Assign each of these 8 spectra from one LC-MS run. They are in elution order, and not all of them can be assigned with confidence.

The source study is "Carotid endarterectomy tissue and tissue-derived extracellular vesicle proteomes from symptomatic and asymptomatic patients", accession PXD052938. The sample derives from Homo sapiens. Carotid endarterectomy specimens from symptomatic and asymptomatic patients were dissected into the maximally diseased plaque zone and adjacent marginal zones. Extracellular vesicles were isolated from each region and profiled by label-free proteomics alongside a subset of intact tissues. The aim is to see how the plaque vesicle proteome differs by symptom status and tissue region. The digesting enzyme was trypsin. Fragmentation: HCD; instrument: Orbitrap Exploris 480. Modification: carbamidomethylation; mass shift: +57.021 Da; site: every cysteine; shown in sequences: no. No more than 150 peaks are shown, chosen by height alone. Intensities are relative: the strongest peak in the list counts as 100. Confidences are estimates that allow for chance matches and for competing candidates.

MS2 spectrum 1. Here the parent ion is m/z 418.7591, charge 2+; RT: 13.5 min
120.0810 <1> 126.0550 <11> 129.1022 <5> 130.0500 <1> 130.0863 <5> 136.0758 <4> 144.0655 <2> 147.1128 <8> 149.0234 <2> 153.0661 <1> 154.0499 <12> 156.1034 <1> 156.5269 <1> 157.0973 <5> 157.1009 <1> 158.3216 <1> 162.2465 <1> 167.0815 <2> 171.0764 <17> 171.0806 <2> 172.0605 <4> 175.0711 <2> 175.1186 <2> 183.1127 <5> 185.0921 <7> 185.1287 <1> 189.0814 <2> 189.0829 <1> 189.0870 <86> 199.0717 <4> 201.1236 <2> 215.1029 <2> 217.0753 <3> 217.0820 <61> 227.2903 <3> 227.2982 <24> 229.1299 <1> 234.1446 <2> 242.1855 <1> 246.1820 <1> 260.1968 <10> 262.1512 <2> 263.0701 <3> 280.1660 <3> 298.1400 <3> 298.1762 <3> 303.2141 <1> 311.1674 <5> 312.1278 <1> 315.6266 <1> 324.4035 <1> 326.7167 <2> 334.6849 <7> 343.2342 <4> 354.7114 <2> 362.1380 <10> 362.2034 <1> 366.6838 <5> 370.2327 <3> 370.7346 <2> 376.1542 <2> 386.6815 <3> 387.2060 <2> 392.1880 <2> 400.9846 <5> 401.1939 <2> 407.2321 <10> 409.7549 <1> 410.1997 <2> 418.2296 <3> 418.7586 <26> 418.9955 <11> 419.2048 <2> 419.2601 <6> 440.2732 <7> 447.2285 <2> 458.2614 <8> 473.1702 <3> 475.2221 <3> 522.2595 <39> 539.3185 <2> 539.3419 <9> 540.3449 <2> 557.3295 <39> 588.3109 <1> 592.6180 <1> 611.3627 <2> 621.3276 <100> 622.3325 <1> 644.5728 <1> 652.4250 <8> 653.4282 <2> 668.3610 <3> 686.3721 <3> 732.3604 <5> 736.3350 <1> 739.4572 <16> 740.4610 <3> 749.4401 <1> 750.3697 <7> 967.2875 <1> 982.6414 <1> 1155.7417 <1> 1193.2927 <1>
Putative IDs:
1. (+42.01)-AAHLVKR, 30%
2. (+42.01)-AALHVKR, 5%
The peaks leave doubt about the order of one residue pair.
Neutral mass: 835.504 Da
Peak identities for the leading candidate:
mz,ion
157.0973,a2
167.0815,b2-H2O
175.1186,y1
185.0921,b2
303.2141,y2
326.7167,y5^2
409.7549,precursor-H2O^2
418.7586,precursor^2
419.2601,precursor^2 13C
652.4250,y5
653.4282,y5 13C

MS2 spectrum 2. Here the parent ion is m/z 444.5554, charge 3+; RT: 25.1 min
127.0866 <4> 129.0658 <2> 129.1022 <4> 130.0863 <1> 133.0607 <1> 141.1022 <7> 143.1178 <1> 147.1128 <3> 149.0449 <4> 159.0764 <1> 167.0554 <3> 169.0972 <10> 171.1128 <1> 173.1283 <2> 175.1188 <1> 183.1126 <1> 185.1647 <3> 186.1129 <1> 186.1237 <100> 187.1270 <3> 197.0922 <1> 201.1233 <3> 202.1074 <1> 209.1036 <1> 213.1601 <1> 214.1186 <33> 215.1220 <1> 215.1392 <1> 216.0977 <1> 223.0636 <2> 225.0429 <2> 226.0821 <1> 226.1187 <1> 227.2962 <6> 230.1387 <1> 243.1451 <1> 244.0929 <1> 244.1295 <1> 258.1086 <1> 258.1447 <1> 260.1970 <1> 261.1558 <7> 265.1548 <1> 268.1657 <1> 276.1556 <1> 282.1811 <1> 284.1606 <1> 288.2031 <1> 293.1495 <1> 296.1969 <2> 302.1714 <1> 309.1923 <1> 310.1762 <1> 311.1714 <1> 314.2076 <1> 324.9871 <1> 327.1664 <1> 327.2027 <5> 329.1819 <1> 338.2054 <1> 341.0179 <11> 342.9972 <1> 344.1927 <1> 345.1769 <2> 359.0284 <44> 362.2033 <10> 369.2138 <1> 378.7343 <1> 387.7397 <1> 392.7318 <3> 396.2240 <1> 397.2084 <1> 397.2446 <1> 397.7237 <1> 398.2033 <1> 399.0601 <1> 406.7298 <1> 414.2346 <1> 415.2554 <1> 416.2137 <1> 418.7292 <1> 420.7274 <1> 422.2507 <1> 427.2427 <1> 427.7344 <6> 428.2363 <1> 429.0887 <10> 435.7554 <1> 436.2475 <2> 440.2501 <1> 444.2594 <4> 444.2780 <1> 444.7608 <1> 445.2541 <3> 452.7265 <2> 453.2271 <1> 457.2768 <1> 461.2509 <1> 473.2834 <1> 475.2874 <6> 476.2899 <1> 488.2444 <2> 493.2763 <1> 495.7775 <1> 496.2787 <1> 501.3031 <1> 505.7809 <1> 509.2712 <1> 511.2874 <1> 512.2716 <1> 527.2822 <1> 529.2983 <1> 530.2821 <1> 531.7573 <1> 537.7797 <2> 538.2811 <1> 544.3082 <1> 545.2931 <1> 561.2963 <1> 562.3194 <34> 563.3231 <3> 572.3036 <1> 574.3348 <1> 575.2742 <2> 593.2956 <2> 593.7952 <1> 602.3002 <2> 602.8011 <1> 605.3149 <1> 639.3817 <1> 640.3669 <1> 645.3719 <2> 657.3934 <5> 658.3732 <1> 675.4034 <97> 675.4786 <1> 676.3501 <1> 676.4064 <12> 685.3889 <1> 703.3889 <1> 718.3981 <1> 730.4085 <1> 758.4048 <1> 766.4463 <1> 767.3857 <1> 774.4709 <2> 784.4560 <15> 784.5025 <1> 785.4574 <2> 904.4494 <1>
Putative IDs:
1. GAEVAHFM(+15.99)NALR, 90%
Protein match: 5'-nucleotidase (NT5E, P21589); Neutral mass: 1330.644 Da; Order not fixed by the main ion series: G1-A2, F7-M8, N9-A10
Peak identities:
mz,ion
129.0658,b2
175.1188,y1
258.1086,b3
288.2031,y2
420.7274,y7-CH4SO^2
452.7265,y7^2
453.2271,y7^2 13C
473.2834,y4
488.2444,y8^2
505.7809,y9-CH4SO^2
537.7797,y9^2
538.2811,y9^2 13C
593.2956,y10-H2O^2
593.7952,y10-H2O^2 13C
602.3002,y10^2
602.8011,y10^2 13C
703.3889,y6-CH4SO
767.3857,y6
904.4494,y7
Another precursor seems to contribute: NVLSLTNK [z=2] - y1 147.1128, b2 214.1186, y2 261.1558, b3 327.2027, y3 362.2033, b4 414.2346, y4 475.2874, y5 562.3194, y6 675.4034, y7 774.4709

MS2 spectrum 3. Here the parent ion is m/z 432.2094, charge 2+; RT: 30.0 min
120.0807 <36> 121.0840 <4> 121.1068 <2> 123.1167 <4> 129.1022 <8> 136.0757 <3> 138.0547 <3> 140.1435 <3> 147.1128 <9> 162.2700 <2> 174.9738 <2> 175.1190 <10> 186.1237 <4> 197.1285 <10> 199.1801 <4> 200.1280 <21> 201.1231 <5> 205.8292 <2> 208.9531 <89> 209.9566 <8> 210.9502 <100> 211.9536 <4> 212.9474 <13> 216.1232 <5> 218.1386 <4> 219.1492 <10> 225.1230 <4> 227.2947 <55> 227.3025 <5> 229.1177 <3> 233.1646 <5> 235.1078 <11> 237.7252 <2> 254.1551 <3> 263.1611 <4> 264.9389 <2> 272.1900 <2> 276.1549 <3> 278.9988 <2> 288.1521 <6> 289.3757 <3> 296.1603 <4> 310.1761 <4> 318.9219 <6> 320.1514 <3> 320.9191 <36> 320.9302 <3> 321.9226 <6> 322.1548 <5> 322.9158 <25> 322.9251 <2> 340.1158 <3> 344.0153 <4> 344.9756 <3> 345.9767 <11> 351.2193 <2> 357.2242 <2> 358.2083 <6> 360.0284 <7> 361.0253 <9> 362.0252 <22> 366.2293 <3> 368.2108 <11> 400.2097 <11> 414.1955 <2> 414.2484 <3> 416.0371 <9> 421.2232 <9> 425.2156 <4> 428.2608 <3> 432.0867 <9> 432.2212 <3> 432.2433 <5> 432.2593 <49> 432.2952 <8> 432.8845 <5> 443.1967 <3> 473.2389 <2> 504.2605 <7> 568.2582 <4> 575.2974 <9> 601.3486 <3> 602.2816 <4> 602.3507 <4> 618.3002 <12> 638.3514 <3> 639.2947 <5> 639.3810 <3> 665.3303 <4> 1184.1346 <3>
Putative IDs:
1. (-17.03)-QLAM(+15.99)VM(+15.99)R, 90%
Protein match: Glia-derived nexin (SERPINE2, P07093); Neutral mass: 862.404 Da; Order not fixed by the main ion series: Q1-L2
Peak identities:
mz,ion
175.1190,y1
197.1285,a2
225.1230,b2
288.1521,y5-CH4SO^2
296.1603,b3
320.1514,y5^2
322.1548,y2
357.2242,y3-CH4SO
400.2097,precursor-CH4SO^2
421.2232,y3
443.1967,b4
504.2605,y4-CH4SO
568.2582,y4
575.2974,y5-CH4SO
639.2947,y5

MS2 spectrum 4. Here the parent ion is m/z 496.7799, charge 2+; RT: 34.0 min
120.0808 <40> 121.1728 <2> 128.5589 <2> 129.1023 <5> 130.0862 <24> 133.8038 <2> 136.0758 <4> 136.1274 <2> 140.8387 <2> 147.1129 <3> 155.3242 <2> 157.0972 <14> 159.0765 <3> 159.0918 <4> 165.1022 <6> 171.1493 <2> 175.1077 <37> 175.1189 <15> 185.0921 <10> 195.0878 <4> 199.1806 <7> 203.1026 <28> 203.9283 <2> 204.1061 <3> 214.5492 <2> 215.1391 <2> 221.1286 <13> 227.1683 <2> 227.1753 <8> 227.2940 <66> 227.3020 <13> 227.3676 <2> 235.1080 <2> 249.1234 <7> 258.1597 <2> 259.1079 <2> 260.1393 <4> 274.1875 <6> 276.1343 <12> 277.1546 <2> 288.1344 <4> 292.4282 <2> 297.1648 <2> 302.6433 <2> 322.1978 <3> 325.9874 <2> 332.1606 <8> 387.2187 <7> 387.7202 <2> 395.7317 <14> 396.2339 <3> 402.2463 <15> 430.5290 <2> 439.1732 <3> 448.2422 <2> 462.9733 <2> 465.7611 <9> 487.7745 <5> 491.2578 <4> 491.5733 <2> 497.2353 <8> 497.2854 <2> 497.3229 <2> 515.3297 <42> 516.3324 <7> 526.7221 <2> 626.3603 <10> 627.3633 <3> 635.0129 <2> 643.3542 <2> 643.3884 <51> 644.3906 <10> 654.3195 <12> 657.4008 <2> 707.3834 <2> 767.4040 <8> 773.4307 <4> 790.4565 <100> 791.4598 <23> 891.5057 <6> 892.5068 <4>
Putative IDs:
1. TTFQLQVR, 99%
Protein match: Integrin beta-5 (ITGB5, P18084); Neutral mass: 991.545 Da; Order not fixed by the main ion series: none
Peak identities:
mz,ion
120.0808,Imm-F
175.1077,a2
175.1189,y1
185.0921,b2-H2O
203.1026,b2
204.1061,b2 13C
221.1286,int. TF-CO
249.1234,int. TF
274.1875,y2
276.1343,int. FQ
322.1978,y5^2
332.1606,b3-H2O
387.2187,y6-NH3^2
387.7202,y6-NH3^2 13C
395.7317,y6^2
396.2339,y6^2 13C
402.2463,y3
487.7745,precursor-H2O^2
497.3229,y4-H2O
515.3297,y4
516.3324,y4 13C
626.3603,y5-NH3
627.3633,y5-NH3 13C
643.3884,y5
644.3906,y5 13C
773.4307,y6-NH3
790.4565,y6
791.4598,y6 13C
891.5057,y7
892.5068,y7 13C

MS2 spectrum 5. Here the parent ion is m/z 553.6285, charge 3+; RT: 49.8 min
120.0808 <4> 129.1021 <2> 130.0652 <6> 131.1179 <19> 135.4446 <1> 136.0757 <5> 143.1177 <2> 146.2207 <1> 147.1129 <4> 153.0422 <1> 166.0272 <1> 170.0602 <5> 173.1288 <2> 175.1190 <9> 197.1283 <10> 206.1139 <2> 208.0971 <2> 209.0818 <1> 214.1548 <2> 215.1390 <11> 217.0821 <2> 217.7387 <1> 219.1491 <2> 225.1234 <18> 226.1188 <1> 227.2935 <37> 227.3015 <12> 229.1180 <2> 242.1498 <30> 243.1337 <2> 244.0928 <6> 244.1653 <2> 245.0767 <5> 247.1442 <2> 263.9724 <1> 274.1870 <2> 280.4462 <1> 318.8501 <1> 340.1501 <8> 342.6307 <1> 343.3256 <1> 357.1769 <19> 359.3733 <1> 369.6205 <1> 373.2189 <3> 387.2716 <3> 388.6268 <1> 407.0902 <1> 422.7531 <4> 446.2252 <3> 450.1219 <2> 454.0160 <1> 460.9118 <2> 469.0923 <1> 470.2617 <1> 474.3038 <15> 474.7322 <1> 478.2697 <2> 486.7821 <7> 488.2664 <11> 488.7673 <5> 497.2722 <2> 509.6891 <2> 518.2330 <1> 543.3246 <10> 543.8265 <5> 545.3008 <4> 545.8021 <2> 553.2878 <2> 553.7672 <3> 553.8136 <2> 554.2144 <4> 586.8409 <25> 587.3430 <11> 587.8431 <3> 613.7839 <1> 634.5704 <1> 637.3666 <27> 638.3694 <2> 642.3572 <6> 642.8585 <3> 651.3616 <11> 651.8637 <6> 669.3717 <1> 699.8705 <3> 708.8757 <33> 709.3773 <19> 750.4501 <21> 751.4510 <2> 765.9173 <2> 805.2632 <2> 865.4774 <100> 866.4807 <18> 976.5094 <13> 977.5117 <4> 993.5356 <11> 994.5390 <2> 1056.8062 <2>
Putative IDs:
1. ELDESLQVAERLTR, 99%
Protein match: Clusterin (CLU, P10909); Neutral mass: 1657.864 Da; Order not fixed by the main ion series: E1-L2, A9-T13
Peak identities:
mz,ion
175.1190,y1
215.1390,a2
225.1234,b2-H2O
243.1337,b2
340.1501,b3-H2O
373.2189,y6^2
422.7531,y7^2
478.2697,y8-NH3^2
486.7821,y8^2
543.3246,y9^2
543.8265,y9^2 13C
586.8409,y10^2
587.3430,y10^2 13C
587.8431,y10^2 13C2
642.3572,y11-H2O^2
642.8585,y11-H2O^2 13C
651.3616,y11^2
651.8637,y11^2 13C
699.8705,y12-H2O^2
708.8757,y12^2
709.3773,y12^2 13C
Another precursor seems to contribute: LQDLYSIVR [z=2] - b2 242.1498, y2 274.1870, b3 357.1769, y3 387.2716, b4 470.2617, y4 474.3038, y5 637.3666, y6 750.4501, y7 865.4774, y8 993.5356

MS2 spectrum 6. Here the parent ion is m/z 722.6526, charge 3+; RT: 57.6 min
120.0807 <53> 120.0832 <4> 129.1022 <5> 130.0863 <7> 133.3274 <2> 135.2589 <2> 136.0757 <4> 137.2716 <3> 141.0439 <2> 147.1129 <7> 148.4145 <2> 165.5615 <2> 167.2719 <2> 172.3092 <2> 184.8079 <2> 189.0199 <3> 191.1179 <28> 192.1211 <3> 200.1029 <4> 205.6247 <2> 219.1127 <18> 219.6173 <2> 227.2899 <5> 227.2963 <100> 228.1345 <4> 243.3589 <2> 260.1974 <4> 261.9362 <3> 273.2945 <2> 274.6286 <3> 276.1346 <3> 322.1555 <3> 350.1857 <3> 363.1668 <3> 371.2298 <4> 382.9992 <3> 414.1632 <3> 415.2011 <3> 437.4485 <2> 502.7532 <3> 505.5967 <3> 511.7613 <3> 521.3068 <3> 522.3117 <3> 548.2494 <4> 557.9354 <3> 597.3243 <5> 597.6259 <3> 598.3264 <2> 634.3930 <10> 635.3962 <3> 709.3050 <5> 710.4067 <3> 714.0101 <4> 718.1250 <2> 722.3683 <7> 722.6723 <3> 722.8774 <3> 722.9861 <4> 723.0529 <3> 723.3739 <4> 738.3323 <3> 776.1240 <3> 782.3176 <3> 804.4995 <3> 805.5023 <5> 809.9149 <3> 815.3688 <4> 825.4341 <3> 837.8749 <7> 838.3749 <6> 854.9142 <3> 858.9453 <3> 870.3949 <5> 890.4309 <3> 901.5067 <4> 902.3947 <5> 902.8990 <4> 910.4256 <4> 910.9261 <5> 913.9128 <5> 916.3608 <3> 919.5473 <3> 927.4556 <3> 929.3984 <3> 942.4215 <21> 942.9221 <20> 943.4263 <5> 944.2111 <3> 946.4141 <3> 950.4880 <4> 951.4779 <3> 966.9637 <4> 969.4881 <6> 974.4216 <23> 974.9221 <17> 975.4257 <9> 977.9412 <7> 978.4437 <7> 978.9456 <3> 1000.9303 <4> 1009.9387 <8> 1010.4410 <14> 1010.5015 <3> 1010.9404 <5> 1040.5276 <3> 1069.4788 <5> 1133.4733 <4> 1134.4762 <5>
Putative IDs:
1. FAGSESAVFHGFFSM(+15.99)PEM(+15.99)R, 99%
Protein match: Integrin alpha-3 (ITGA3, P26006); Neutral mass: 2164.936 Da; Order not fixed by the main ion series: S6-V8, F9-H10, G11-F13, S14-M15, P16-E17, M18-R19
Peak identities:
mz,ion
120.0807,Imm-F
191.1179,a2
192.1211,a2 13C
219.1127,b2
274.6286,y4^2
276.1346,b3
322.1555,y2
363.1668,b4
548.2494,y4
709.3050,y11^2
782.3176,y6
837.8749,y14^2
838.3749,y14^2 13C
870.3949,y15-CH4SO^2
902.3947,y15^2
902.8990,y15^2 13C
942.4215,y17-CH4SO^2
942.9221,y17-CH4SO^2 13C
943.4263,y17-CH4SO^2 13C2
974.4216,y17^2
974.9221,y17^2 13C
975.4257,y17^2 13C2
977.9412,y18-CH4SO^2
978.4437,y18-CH4SO^2 13C
978.9456,y18-CH4SO^2 13C2
1000.9303,y18-H2O^2
1009.9387,y18^2
1010.4410,y18^2 13C
1010.9404,y18^2 13C2
1069.4788,y9-CH4SO
1133.4733,y9
1134.4762,y9 13C

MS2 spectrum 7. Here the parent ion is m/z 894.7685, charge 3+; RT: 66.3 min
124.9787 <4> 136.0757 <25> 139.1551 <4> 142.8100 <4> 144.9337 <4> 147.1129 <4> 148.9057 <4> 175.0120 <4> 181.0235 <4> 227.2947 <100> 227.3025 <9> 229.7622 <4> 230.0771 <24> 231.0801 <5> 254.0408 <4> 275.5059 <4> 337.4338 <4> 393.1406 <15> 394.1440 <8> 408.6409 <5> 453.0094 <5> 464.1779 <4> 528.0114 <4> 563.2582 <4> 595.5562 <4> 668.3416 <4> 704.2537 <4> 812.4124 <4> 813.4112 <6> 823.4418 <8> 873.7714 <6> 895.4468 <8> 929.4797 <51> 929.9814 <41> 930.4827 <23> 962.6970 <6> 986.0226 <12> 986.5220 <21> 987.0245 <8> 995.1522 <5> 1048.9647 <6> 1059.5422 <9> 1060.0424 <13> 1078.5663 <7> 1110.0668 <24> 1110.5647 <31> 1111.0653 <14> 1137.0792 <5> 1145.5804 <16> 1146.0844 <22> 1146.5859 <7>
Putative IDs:
1. NDYATM(+15.99)LPDSTEIDQDTINRIIK, 90%
Protein match: Collagen alpha-2(VI) chain (COL6A2, P12110); Neutral mass: 2681.284 Da; Order not fixed by the main ion series: N1-D2, P8-D9, S10-I22
Peak identities:
mz,ion
136.0757,Imm-Y
147.1129,y1
230.0771,b2
231.0801,b2 13C
393.1406,b3
394.1440,b3 13C
464.1779,b4
823.4418,y14^2
929.4797,y16^2
929.9814,y16^2 13C
930.4827,y16^2 13C2
986.0226,y17^2
986.5220,y17^2 13C
987.0245,y17^2 13C2
1059.5422,y18^2
1060.0424,y18^2 13C
1110.0668,y19^2
1110.5647,y19^2 13C
1111.0653,y19^2 13C2
1137.0792,y20-NH3^2
1145.5804,y20^2
1146.0844,y20^2 13C
1146.5859,y20^2 13C2

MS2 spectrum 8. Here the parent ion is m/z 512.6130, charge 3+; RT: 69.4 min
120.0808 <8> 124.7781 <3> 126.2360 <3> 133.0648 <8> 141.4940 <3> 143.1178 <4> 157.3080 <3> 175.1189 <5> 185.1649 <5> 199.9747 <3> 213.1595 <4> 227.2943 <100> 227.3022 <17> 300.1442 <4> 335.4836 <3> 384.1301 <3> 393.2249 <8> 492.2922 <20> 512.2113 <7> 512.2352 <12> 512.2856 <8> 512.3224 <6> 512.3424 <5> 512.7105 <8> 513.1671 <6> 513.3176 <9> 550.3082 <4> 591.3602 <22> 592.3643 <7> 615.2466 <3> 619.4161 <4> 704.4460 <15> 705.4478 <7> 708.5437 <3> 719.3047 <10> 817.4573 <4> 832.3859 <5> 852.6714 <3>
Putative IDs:
1. INTGM(+15.99)ADILVVFAR, 90%
Protein match: Macrophage metalloelastase (MMP12, P39900); Neutral mass: 1534.817 Da; Order not fixed by the main ion series: I1-D7, F12-A13
Peak identities:
mz,ion
120.0808,Imm-F
175.1189,y1
393.2249,y3
492.2922,y4
591.3602,y5
592.3643,y5 13C
704.4460,y6
705.4478,y6 13C
719.3047,b7
832.3859,b8